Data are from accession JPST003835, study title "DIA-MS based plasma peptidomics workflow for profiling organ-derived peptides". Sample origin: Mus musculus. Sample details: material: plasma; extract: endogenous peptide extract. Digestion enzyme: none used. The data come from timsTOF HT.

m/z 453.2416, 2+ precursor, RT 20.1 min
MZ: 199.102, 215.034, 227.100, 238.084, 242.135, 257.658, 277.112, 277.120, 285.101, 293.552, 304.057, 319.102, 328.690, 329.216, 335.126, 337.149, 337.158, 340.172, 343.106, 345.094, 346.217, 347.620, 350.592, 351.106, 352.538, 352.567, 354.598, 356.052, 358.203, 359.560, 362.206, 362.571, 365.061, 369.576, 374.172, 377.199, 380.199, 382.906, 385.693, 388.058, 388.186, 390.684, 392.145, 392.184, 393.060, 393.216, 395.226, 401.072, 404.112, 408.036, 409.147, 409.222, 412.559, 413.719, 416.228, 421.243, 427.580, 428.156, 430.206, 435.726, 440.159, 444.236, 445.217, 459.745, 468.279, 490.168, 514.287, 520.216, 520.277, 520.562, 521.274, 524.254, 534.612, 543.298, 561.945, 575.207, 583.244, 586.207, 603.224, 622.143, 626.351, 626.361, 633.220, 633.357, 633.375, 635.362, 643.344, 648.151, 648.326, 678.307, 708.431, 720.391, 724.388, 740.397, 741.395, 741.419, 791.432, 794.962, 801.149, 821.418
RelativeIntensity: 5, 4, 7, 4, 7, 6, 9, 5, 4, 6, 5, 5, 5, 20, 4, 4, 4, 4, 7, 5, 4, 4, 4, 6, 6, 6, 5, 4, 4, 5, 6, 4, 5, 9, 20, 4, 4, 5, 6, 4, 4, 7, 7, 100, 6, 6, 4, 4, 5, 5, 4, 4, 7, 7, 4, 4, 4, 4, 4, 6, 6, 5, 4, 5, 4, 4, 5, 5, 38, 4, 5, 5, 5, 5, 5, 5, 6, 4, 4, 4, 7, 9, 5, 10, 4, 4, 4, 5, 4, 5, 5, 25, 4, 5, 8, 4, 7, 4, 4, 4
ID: GGASLKPEF (confident)
Modified residues: none
Precursor mass error: +3.5 ppm
Intensity explained: 35%
Cleavages seen: 6 of 8
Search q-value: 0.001
Protein: Triosephosphate isomerase (Tpi1, P17751)
Position in protein: 233-241
Species: Mus musculus
Neutral mass: 904.469 Da
Residues the ladder does not order: P7-E8
Assignments: 392.184 y_3 | 520.277 y_4 | 633.357 y_5 | 720.391 y_6 | 791.432 y_7 | 740.397 b_8 | 277.120 y_2-18 | 374.172 y_3-18 | 444.236 prec-18^2 | 329.216 int SLK | 468.279 int LKPE